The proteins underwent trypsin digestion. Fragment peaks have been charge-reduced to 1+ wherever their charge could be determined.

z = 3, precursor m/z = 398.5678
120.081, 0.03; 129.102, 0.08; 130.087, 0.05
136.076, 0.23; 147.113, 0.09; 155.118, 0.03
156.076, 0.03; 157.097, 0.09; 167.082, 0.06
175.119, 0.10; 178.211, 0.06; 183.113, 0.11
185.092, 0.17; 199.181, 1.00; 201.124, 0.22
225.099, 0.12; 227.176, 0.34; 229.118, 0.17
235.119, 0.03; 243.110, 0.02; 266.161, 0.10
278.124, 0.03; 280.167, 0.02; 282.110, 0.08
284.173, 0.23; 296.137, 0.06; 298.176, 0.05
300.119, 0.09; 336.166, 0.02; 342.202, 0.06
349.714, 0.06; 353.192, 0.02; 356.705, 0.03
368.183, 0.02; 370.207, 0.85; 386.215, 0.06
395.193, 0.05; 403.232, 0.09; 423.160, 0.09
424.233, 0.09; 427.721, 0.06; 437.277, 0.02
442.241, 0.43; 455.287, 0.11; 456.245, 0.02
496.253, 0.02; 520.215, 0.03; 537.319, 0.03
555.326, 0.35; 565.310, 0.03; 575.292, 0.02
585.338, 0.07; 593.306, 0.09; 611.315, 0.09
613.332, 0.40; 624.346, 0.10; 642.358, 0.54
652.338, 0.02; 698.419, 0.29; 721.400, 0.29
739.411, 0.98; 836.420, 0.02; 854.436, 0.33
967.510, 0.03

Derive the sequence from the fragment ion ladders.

The precursor m/z of 398.5678 at charge 3+ translates to a neutral mass of 1192.682 Da.

y series read C-terminus first; origin at water plus a proton (19.018):
y1 147.113: +128.095 = K
y2 284.173: +137.060 = H
y4 442.241: +158.068 = tentatively A + S, or G + T, order unknown
y5 555.326: +113.085 = L/I
y6 642.358: +87.032 = S
y7 739.411: +97.053 = P
y8 854.436: +115.025 = D
The last y ion falls 339.25 short of MH+, which corresponds to a stretch of undetermined residues

b series, reading in from the N-terminus, initial value a proton (1.007):
b2 227.176: +226.169 = perhaps L/I + L/I
b4 455.287: +228.111 = tentatively D + L/I, or E + V, or M + P, order unknown

Joining the ladders at b 227.176 and y 854.436: 113.08 = L/I

From these steps alone: <226.169>LDPSL<158.068>HK. Mass does not tell L from I, so L stands for either.

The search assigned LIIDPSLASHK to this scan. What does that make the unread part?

226.169 = LI (calculated 226.168)
158.068 = AS (calculated 158.069)
Total: 1192.682 Da calculated, 1192.682 Da from the precursor.

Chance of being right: 99%
Marked peaks: 147.11 = y1; 284.17 = y2; 442.24 = y4; 555.33 = y5; 642.36 = y6; 739.41 = y7; 370.21 = y7^2; 854.44 = y8; 427.72 = y8^2; 227.18 = b2; 455.29 = b4; 129.10 = y1-18; 130.09 = y1-17; 266.16 = y2-18; 353.19 = y3-18; 424.23 = y4-18; 537.32 = y5-18; 624.35 = y6-18; 721.40 = y7-18; 836.42 = y8-18; 437.28 = b4-18; 199.18 = a2; 157.10 = internal-PS-28; 167.08 = internal-PS-18; 183.11 = internal-SL-18; 185.09 = internal-PS; 201.12 = internal-SL; 225.10 = internal-SH; 229.12 = internal-ID; 278.12 = internal-ASH-18; 280.17 = internal-PSL-18; 282.11 = internal-DPS-18; 296.14 = internal-ASH; 298.18 = internal-PSL; 300.12 = internal-DPS; 342.20 = internal-IID; 456.25 = internal-PSLAS; 593.31 = internal-PSLASH